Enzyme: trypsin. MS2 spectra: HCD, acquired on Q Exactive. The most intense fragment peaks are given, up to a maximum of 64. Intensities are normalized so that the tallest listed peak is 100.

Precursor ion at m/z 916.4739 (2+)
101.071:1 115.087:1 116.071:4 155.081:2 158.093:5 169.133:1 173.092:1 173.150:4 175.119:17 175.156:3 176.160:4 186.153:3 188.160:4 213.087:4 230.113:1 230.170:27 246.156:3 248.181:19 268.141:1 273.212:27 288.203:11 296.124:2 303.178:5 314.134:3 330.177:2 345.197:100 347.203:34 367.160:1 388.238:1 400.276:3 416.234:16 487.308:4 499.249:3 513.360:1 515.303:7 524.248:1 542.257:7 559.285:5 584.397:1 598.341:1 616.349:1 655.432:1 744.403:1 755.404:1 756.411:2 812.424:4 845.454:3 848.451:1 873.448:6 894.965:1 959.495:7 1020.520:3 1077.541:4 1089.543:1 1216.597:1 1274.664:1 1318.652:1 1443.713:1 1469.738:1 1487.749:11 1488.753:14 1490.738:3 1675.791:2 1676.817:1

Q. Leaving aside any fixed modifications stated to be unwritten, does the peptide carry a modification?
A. Yes. Modification list: a TMT 6/10/11-plex tag on the N-terminus and deamidation on N1.

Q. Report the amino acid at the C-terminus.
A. Arginine, symbol R.

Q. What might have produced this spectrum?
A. [TMT6plex]-N[Deamidated]AVTQEFGPVPDTAR
Conf.: 0.99
Lower-ranked matches: nothing close

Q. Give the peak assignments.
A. {"101.071": "immonium Q", "155.081": "internal GP", "158.093": "y1-NH3", "173.092": "internal TA", "175.119": "y1", "213.087": "internal PD", "230.113": "internal TQ", "230.170": "whole tag", "246.156": "y2", "296.124": "internal PDT-H2O", "314.134": "internal PDT", "330.177": "y3-NH3", "345.197": "b1", "347.203": "y3", "388.238": "a2", "416.234": "b2", "487.308": "a3", "515.303": "b3", "542.257": "y5-NH3", "559.285": "y5", "598.341": "b4-H2O", "616.349": "b4", "744.403": "b5", "755.404": "y7", "812.424": "y8", "845.454": "a6", "873.448": "b6", "959.495": "y9", "1020.520": "b7", "1077.541": "b8", "1216.597": "y11", "1469.738": "y14-H2O", "1487.749": "y14", "1488.753": "y14 13C"}

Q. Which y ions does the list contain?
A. y1, y2, y3, y5, y7, y8, y9, y11 and y14.

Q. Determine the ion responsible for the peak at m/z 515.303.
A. The signal at m/z 515.303 is annotated b3: the first 3 residues (NAV), charge 1+.